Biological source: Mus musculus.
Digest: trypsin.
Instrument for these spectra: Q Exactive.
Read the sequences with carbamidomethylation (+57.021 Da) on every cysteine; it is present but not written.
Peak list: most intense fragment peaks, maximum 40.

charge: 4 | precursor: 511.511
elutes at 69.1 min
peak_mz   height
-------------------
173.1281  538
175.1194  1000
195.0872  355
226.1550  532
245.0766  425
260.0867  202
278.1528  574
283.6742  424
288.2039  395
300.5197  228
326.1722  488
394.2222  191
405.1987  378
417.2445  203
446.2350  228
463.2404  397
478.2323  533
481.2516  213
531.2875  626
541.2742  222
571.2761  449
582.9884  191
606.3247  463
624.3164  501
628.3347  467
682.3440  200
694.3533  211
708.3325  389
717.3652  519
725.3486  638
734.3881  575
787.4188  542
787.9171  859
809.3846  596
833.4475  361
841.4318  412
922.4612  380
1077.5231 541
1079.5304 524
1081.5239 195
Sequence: AKGHSLSDGLDEVQKAEMK [firm]
PTMs: none
Elemental formula: C85H143N25O31S
Calculated mass: 2042.0103 Da
Bond coverage: 11 of 18
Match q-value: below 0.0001
Species: Mus musculus
Residues the ladder does not order: A1-H4, S7-D8, G9-L10, A16-E17, M18-K19
Peak assignments: 260.09 is int(SDG) | 278.15 is y2 | 394.22 is b4 | 463.24 is b5-H2O | 478.23 is y4 | 481.25 is b5 | 541.27 is b11++ | 606.32 is y5 | 624.32 is y11++ | 717.37 is y6-NH3 | 725.35 is y13++ | 734.39 is y6 | 833.45 is y7 | 1077.52 is y9 | 1081.52 is b11